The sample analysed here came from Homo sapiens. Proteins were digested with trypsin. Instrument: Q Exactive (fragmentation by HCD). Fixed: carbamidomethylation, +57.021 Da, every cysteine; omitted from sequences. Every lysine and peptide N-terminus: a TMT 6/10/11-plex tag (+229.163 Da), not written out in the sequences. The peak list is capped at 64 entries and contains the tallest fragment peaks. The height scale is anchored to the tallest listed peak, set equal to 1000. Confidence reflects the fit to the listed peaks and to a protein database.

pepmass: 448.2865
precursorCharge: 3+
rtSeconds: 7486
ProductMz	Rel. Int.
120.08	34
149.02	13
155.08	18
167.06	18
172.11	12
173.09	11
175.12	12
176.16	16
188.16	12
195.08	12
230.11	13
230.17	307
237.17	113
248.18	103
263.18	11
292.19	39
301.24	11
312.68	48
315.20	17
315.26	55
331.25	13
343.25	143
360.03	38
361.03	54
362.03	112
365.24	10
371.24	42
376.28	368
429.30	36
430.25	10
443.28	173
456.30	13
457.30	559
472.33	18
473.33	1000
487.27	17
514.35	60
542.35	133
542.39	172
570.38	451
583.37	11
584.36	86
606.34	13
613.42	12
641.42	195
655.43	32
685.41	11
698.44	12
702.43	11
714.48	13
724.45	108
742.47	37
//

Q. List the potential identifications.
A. INLATQPK
Reliability: near certain, 99%

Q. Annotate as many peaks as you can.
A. 376.28 (y1), 473.33 (y2), 237.17 (y2++), 702.43 (y4), 343.25 (b1), 457.30 (b2), 570.38 (b3), 641.42 (b4), 742.47 (b5), 584.36 (y3-NH3), 685.41 (y4-NH3), 724.45 (b5-H2O), 315.26 (a1), 429.30 (a2), 542.39 (a3), 613.42 (a4), 155.08 (internal AT-H2O), 173.09 (internal AT), 230.11 (internal TQ), 230.17 (intact tag)